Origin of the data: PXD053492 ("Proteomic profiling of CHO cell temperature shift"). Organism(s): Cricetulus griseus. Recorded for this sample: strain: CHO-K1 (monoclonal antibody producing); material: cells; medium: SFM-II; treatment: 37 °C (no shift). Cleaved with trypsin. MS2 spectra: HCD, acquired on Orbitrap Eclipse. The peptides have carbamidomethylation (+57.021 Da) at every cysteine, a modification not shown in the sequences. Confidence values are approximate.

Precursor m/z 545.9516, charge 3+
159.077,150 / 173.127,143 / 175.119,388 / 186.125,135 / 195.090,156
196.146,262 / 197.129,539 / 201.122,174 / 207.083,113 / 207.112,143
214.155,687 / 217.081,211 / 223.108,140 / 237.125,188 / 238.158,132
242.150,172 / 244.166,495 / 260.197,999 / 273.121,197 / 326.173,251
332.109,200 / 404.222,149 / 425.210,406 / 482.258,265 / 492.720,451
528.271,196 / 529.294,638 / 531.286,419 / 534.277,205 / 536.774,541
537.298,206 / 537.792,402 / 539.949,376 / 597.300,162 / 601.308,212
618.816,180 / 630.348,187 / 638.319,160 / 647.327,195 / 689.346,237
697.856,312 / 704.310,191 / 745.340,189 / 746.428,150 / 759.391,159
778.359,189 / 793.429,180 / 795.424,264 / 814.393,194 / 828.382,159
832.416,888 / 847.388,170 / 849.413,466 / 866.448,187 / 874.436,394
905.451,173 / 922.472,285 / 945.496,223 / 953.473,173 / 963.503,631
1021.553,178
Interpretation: QLTGNTVQQHPSTPK 99%
Elemental formula: C69H114N22O24 | Calculated monoisotopic mass: 1634.8376 Da | Error: -2.8 ppm | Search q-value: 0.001 | Precursor neutral mass: 1634.833 Da | Residues the ladder does not order: Q1-L2, N5-T6, Q8-H10, P11-T13, P14-K15
Interpreted peaks:
159.077,150 (n/a) / 173.127,143 (n/a) / 175.119,388 (n/a) / 186.125,135 (n/a) / 195.090,156 (n/a)
196.146,262 (n/a) / 197.129,539 (n/a) / 201.122,174 (n/a) / 207.083,113 (n/a) / 207.112,143 (n/a)
214.155,687 (a2) / 217.081,211 (n/a) / 223.108,140 (n/a) / 237.125,188 (n/a) / 238.158,132 (n/a)
242.150,172 (b2) / 244.166,495 (y2) / 260.197,999 (n/a) / 273.121,197 (int. TGN) / 326.173,251 (b3-NH3)
332.109,200 (n/a) / 404.222,149 (n/a) / 425.210,406 (n/a) / 482.258,265 (n/a) / 492.720,451 (n/a)
528.271,196 (n/a) / 529.294,638 (y5) / 531.286,419 (n/a) / 534.277,205 (n/a) / 536.774,541 (n/a)
537.298,206 (n/a) / 537.792,402 (n/a) / 539.949,376 (parent-H2O^3) / 597.300,162 (b6-H2O) / 601.308,212 (n/a)
618.816,180 (y11^2) / 630.348,187 (n/a) / 638.319,160 (y12-H2O^2) / 647.327,195 (y12^2) / 689.346,237 (y13-NH3^2)
697.856,312 (y13^2) / 704.310,191 (n/a) / 745.340,189 (n/a) / 746.428,150 (n/a) / 759.391,159 (n/a)
778.359,189 (n/a) / 793.429,180 (n/a) / 795.424,264 (n/a) / 814.393,194 (n/a) / 828.382,159 (n/a)
832.416,888 (n/a) / 847.388,170 (n/a) / 849.413,466 (n/a) / 866.448,187 (n/a) / 874.436,394 (n/a)
905.451,173 (y8-NH3) / 922.472,285 (y8) / 945.496,223 (n/a) / 953.473,173 (b9-NH3) / 963.503,631 (n/a)
1021.553,178 (y9)